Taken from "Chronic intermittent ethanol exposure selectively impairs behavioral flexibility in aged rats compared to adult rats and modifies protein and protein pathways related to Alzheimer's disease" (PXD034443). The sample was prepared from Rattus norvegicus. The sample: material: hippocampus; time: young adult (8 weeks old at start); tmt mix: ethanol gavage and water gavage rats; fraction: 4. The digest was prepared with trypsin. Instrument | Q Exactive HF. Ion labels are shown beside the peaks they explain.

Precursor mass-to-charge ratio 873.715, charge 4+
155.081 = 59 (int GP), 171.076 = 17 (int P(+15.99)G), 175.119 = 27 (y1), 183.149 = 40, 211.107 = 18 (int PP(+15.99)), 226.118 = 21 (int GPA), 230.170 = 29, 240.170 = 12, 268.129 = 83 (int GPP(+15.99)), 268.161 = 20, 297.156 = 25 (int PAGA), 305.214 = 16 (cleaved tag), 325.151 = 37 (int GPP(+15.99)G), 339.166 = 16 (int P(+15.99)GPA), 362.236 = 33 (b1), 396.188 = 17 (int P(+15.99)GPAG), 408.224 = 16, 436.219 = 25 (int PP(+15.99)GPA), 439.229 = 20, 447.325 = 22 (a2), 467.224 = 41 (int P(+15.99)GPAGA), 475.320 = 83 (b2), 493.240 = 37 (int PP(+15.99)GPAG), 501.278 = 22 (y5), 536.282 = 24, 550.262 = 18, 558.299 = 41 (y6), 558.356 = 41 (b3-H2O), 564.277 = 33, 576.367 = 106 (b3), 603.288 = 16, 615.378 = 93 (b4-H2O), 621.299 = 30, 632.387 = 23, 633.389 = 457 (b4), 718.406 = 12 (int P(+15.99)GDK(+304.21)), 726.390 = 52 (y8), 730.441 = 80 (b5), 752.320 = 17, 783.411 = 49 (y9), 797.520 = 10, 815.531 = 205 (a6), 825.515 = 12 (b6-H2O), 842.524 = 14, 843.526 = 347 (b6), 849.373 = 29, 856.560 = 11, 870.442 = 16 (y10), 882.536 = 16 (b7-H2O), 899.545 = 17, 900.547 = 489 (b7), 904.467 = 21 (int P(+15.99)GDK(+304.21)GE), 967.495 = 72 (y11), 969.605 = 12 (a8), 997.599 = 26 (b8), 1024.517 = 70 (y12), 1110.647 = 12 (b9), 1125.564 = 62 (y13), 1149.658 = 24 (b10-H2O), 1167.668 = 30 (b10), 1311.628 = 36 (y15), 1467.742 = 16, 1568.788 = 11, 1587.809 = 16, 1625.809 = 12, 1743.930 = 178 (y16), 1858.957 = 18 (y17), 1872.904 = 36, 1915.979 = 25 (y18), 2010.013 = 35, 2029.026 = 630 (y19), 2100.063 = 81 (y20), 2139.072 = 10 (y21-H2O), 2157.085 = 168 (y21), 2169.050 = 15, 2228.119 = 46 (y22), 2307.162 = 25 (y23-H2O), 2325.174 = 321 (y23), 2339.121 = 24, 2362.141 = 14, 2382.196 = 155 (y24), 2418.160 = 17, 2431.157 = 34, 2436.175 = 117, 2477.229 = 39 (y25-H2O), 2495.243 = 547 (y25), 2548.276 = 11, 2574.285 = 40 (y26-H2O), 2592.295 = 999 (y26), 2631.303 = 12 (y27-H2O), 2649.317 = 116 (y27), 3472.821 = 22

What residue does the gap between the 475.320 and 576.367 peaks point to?
The spacing of 101.047 matches threonine (T), whose residue mass is 101.048.

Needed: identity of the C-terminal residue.
Arginine, symbol R.

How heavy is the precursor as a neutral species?
The neutral mass is 3490.831 Da, from (m/z − 1.00728) × 4.

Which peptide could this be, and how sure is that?
(+304.21)-GLTGPIGPP(+15.99)GPAGAP(+15.99)GDK(+304.21)GETGPSGPAGPTGAR - 0.90